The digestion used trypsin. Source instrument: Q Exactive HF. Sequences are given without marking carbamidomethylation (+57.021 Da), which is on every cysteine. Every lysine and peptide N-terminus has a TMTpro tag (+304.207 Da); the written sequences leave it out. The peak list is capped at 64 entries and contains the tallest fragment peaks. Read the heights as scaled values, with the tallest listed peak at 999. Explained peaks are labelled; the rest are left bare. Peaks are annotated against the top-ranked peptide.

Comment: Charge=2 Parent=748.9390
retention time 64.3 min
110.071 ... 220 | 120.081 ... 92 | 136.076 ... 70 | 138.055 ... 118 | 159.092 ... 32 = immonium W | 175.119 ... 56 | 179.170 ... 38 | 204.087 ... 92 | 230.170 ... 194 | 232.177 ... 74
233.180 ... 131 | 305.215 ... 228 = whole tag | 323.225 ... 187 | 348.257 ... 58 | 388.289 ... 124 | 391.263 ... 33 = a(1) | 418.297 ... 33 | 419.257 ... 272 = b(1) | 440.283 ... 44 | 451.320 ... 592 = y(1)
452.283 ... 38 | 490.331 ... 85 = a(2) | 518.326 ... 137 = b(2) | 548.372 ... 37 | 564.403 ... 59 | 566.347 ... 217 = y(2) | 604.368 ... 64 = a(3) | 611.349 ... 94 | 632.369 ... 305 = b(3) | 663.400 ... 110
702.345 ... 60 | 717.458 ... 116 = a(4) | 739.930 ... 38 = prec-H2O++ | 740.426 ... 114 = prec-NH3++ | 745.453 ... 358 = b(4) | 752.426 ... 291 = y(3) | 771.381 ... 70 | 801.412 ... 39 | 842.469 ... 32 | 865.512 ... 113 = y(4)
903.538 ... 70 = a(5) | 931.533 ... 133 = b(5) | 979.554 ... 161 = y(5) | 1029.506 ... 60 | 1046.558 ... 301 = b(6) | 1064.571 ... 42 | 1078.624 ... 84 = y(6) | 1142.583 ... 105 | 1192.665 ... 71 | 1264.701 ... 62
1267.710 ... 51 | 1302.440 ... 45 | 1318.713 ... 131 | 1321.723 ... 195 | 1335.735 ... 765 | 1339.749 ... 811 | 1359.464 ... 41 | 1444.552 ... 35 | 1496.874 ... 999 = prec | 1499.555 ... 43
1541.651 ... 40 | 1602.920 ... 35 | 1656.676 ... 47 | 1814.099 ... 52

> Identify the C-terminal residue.
K, lysine.

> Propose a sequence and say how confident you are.
NVNLWDK - almost certain

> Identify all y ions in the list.
y1, y2, y3, y4, y5 and y6.

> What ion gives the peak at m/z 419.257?
The peak at m/z 419.257 comes from b(1), that is, the first residue (N), charge 1+.